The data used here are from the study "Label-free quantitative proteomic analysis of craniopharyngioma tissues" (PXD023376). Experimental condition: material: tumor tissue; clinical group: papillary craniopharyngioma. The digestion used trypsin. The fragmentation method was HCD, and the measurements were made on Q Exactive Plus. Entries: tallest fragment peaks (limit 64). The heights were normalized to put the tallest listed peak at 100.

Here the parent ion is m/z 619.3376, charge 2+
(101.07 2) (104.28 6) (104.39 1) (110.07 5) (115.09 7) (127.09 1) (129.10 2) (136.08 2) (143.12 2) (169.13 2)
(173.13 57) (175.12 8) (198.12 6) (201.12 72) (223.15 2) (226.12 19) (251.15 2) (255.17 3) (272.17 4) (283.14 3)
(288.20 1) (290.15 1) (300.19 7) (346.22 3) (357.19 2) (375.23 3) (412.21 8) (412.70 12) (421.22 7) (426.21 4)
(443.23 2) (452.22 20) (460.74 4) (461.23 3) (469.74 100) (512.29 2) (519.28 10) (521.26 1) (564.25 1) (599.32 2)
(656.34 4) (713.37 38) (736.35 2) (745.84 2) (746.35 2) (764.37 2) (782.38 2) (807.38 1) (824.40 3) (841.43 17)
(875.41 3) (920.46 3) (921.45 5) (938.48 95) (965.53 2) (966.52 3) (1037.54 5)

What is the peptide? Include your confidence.
SIVPQGGSHSLR
Est. probability: 0.99
Lower-ranked matches: none

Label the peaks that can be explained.
y9²⁺	469.74
y9	938.48
b2	201.12
a2	173.13
y7	713.37
int(PQ)	226.12
y8	841.43
y8-NH3²⁺	412.70
y10²⁺	519.28
y1	175.12
y8-H2O²⁺	412.21
y8²⁺	421.22
b3	300.19
int(PQ-CO)	198.12
y10	1037.54
immonium H	110.07
y9-NH3	921.45
y6	656.34
y9-H2O²⁺	460.74
y3	375.23
y9-NH3²⁺	461.23
y8-NH3	824.40
y9-H2O	920.46
int(PQG)	283.14
y4	512.29
immonium Q	101.07
y7²⁺	357.19
y5	599.32
y2	288.20
int(PQGGSH)	564.25

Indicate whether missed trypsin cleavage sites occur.
The peptide contains none.